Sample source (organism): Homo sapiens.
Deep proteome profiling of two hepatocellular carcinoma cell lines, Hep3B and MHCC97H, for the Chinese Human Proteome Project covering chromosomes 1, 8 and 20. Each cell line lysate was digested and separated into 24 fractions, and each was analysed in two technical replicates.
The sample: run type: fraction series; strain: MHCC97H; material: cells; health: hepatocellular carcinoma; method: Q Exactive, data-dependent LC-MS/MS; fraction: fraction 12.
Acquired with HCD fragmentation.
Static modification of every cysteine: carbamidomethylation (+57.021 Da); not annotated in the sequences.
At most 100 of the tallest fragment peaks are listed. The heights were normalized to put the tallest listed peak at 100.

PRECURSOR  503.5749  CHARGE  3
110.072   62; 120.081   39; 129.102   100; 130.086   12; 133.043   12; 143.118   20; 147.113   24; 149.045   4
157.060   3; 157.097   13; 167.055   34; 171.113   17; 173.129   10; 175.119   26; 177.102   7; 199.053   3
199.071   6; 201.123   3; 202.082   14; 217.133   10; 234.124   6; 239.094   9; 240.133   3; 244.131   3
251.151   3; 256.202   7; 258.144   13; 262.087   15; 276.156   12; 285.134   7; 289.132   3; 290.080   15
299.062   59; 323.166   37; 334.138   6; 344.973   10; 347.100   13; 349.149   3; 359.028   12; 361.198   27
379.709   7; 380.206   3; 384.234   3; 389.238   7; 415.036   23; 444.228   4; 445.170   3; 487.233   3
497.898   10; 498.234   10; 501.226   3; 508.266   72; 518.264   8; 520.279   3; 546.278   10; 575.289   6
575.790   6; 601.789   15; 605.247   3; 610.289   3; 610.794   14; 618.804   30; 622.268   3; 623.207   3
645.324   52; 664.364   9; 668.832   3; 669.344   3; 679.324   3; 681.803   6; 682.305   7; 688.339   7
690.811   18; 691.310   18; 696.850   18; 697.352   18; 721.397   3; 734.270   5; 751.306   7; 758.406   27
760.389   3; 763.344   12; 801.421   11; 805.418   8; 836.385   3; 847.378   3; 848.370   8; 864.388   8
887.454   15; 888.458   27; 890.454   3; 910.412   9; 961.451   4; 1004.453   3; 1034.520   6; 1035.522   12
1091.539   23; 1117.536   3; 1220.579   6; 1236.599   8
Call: KCEGFELHFWR, 99%
Modifications: only the fixed ones; Elemental formula: C70H97N19O17S; Theoretical neutral mass: 1507.7031 Da; Precursor mass error: -0.1 ppm; Explained intensity: 43%; Bond coverage: 10 of 10; Protein: Testin (TES, Q9UGI8); Protein positions: 28-38; Measured neutral mass: 1507.703 Da
What each peak is:
175.12: y1
361.20: y2
508.27: y3
645.32: y4
323.17: y4++
758.41: y5
379.71: y5++
887.45: y6
444.23: y6++
1034.52: y7
1091.54: y8
546.28: y8++
1220.58: y9
610.79: y9++
690.81: y10++
289.13: b2
622.27: b5
751.31: b6
864.39: b7
501.23: b8++
601.79: y9-H2O++
681.80: y10-H2O++
682.31: y10-NH3++
497.90: p-NH3+++
334.14: internal-EGF
347.10: internal-CEG
110.07: immonium H
120.08: immonium F
133.04: immonium C(cam)
498.23: p-NH3+++ iso1
691.31: y10++ iso1
Further peaks fit a co-eluting peptide: LGVSNFSHFQIEK (3+, m/z 502.60): y1 147.11, b2 171.11, y2 276.16, y3 389.24, y5 664.36, y6 801.42, y7 888.46, y8 1035.52, b10 1117.54, y10 1236.60